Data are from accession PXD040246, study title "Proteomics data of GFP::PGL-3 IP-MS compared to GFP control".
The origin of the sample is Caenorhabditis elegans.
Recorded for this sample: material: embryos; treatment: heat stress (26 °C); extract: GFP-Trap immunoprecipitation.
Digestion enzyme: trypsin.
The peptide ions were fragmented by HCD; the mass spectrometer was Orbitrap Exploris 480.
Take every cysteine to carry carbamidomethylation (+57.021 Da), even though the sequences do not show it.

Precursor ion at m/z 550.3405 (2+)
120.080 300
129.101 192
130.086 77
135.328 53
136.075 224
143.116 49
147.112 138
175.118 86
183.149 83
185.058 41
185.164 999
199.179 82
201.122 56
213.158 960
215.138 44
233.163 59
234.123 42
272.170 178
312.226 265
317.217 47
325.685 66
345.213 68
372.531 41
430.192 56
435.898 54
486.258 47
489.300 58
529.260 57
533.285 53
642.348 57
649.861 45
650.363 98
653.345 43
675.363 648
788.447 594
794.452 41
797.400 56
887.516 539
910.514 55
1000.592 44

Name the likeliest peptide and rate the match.
VLVLGETAAVK (confidence 99%)

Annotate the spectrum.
{"129.101": "y1-H2O", "130.086": "y1-NH3", "147.112": "y1", "185.164": "a2", "213.158": "b2", "312.226": "b3", "317.217": "y3", "489.300": "y5", "675.363": "y7", "788.447": "y8", "887.516": "y9", "1000.592": "y10"}

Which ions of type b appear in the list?
b2 and b3.

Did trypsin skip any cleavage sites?
No missed sites.